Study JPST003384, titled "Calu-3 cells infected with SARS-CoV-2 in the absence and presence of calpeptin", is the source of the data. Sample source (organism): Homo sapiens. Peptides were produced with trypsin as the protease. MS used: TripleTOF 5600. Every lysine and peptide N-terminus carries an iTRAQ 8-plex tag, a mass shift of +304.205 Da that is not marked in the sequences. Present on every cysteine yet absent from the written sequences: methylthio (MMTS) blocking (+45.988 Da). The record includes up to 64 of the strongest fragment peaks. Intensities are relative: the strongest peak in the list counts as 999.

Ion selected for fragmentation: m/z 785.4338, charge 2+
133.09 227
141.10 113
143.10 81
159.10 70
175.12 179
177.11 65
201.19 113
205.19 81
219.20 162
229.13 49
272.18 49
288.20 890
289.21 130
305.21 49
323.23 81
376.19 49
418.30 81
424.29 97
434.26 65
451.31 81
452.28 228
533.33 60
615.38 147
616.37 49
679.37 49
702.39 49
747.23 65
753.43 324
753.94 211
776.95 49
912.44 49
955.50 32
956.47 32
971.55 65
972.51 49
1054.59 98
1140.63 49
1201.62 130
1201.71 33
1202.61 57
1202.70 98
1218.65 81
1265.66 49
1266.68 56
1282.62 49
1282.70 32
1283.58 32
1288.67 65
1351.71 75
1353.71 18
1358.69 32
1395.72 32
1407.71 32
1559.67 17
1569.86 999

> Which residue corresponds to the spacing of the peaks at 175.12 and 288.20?
The step is 113.08; leucine or isoleucine (L/I) has residue mass 113.08 and matches it.

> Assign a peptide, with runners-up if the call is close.
FM[+15.9949]LQDVLDLR
How sure: very strong, 98%
Other candidates: none

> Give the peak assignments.
175.12 → y1
288.20 → y2
424.29 → a1
452.28 → b1
615.38 → y5
955.50 → b5
971.55 → y8
1054.59 → y9-CH4SO
1265.66 → b8-NH3
1395.72 → b9
1569.86 → precursor

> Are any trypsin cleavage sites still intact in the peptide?
Missed sites: 0.

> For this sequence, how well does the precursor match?
With a calculated m/z of 785.4342, the error comes to -0.6 ppm.

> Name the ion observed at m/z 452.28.
Peak at m/z 452.28, assigned b1: the first residue (F), charge 1+.